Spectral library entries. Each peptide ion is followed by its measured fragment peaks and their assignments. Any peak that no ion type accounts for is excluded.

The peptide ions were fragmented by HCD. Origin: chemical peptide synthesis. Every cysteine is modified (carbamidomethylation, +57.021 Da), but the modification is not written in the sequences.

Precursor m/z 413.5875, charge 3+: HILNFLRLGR
110.071 71 imm. H
112.087 4 imm. R-NH3
120.081 10 imm. F
158.092 2 y(1)-NH3
175.119 12 y(1)
199.180 18 int. IL-CO
223.155 46 a(2)
227.176 6 int. IL
228.134 6 int. LN
232.140 3 y(2)
251.150 13 b(2)
307.709 2 y(5)++
328.199 2 y(3)-NH3
341.219 5 int. ILN
345.223 8 y(3)
375.201 2 int. LNF
381.243 4 y(6)++
429.751 2 y(7)-NH3++
438.264 10 y(7)++
484.300 9 y(4)-NH3
486.296 4 y(8)-NH3++
494.806 100 y(8)++
542.836 2 y(9)-NH3++
551.348 82 y(9)++
597.383 8 y(5)-NH3
625.340 3 b(5)
744.449 7 y(6)-NH3
858.496 11 y(7)-NH3
875.518 2 y(7)
971.580 3 y(8)-NH3
Assignment confidence: 0.99

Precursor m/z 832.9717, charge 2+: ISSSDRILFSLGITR
120.081 6 imm. F
175.119 30 y(1)
201.123 6 b(2)
259.139 16 y(2)-NH3
276.166 6 y(2)
429.249 4 y(4)-NH3
446.273 4 y(4)
559.350 5 y(5)
588.367 80 y(10)++
646.306 7 b(6)
646.398 9 y(6)
732.916 6 y(13)++
742.362 5 b(7)-NH3
776.426 4 y(14)++
793.455 12 y(7)
823.967 80 precursor-H2O++
824.466 100 precursor-NH3++
872.486 5 b(8)
906.545 21 y(8)
1019.606 17 y(9)
1106.590 4 b(10)
1219.670 6 b(11)
1276.696 10 b(12)
1361.778 6 a(13)
1389.765 9 b(13)
1447.804 6 y(13)-NH3
1490.819 7 b(14)
1491.814 10 b(14) iso1
Assignment confidence: 0.99